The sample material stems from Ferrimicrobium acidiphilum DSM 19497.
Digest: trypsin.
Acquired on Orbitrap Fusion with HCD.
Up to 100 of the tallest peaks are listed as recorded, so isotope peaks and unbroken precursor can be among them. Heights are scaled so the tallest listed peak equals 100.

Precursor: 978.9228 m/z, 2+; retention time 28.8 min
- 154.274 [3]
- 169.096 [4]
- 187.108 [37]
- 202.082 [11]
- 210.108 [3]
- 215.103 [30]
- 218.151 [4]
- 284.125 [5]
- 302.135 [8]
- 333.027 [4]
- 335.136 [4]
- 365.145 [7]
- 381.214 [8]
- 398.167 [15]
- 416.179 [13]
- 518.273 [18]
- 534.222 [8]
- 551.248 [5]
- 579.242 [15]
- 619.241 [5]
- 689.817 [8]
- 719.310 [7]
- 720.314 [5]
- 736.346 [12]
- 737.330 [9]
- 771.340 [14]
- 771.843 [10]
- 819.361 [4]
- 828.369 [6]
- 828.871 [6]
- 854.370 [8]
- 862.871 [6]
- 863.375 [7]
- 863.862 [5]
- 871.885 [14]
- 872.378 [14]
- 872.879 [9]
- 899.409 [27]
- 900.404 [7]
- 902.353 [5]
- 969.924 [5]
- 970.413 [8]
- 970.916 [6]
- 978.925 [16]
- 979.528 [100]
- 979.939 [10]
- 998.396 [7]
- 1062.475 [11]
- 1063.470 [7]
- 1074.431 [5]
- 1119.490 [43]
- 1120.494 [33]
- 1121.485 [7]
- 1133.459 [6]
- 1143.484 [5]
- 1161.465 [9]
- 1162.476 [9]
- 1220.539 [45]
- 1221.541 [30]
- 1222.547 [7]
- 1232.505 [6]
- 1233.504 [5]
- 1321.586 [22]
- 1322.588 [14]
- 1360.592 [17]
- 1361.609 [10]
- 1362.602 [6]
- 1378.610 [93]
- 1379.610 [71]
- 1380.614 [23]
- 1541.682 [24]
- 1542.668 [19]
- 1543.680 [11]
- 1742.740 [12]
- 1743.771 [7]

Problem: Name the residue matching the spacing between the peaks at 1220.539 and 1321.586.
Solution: The spacing of 101.047 matches threonine (T), whose residue mass is 101.048.

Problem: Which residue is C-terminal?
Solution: Lysine (K)

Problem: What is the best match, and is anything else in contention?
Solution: DVSNYGTTGYYW[+31.9898]HYAK
Probability correct: 90%

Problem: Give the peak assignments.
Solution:
y2 +AK 218.151
y3 +Y 381.214
y4 +H 518.273
y5 +W[+31.9898] 736.346
y6 +Y 899.409
y7 +Y 1062.475
y8 +G 1119.490
y9 +T 1220.539
y10 +T 1321.586
y11 +G 1378.610
y11(2+) 689.817
y12 +Y 1541.682
y12(2+) 771.340
y13(2+) +N 828.369
y14 +S 1742.740
y14(2+) 871.885
b2 +DV 215.103
b3 +S 302.135
b4 +N 416.179
b5 +Y 579.242
y11-H2O 1360.592
y13-H2O(2+) 819.361
y14-H2O(2+) 862.871
y14-NH3(2+) 863.375
b3-H2O 284.125
b4-H2O 398.167
b6-NH3 619.241
b7-H2O 719.310
a2 187.108
a5 551.248
precursor-H2O(2+) 969.924
precursor-NH3(2+) 970.413
precursor(2+) 978.925
internal SN 202.082
internal NYG 335.136
internal SNY 365.145
b7-H2O M+1 720.314
y12(2+) M+1 771.843
y13(2+) M+1 828.871
y6 M+1 900.404
precursor-NH3(2+) M+1 970.916
y7 M+1 1063.470
y8 M+1 1120.494
y9 M+1 1221.541
y9 M+2 1222.547
y10 M+1 1322.588
y11 M+1 1379.610
y11 M+2 1380.614